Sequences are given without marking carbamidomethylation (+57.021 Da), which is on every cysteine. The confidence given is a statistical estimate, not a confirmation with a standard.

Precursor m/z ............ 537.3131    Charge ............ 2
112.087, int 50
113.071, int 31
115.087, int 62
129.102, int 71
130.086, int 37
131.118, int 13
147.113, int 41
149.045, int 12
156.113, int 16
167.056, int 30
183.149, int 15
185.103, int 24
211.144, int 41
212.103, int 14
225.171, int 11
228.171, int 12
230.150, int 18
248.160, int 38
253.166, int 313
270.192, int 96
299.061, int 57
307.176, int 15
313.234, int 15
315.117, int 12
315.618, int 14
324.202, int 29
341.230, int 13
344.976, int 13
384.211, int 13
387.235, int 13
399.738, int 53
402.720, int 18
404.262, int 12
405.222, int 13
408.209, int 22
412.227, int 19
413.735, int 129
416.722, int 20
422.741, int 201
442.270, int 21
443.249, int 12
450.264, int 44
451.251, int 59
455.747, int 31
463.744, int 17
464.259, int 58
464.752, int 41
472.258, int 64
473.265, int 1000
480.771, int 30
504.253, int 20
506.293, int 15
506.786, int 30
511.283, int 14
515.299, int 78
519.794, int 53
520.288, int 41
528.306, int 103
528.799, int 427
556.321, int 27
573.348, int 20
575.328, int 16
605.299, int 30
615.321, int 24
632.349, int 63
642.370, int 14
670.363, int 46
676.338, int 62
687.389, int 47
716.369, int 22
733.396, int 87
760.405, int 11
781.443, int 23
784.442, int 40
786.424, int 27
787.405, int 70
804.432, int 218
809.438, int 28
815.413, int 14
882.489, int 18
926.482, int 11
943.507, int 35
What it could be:
* LRATGGNRTK	99%
Modifications: none; Theoretical neutral mass: 1072.6101 Da; Matched intensity: 48%; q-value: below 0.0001; Source protein: Small ribosomal subunit protein uS11 (Rps14, P62264); Order taken from the database: none
Interpreted peaks:
112.087: imm. R-NH3
129.102: y(1)-H2O
130.086: y(1)-NH3
147.113: y(1)
230.150: y(2)-H2O
248.160: y(2)
253.166: b(2)-NH3
270.192: b(2)
313.234: a(3)
324.202: b(3)-NH3
341.230: b(3)
387.235: y(3)-NH3
402.720: y(8)++
404.262: y(3)
405.222: b(8)-NH3++
413.735: b(8)++
455.747: b(9)-NH3++
464.259: b(9)++
472.258: y(9)-NH3++
480.771: y(9)++
528.306: p-H2O++
528.799: p-NH3++
556.321: b(6)
575.328: y(5)
615.321: y(6)-NH3
632.349: y(6)
642.370: a(7)
670.363: b(7)
716.369: y(7)-NH3
733.396: y(7)
786.424: y(8)-H2O
787.405: y(8)-NH3
804.432: y(8)
809.438: b(8)-NH3
943.507: y(9)-NH3

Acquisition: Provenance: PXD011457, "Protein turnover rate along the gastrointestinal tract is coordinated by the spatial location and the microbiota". This one is from Mus musculus. Sample details: fraction: SAX fraction pH 11. Digested with trypsin. The fragmentation method was HCD.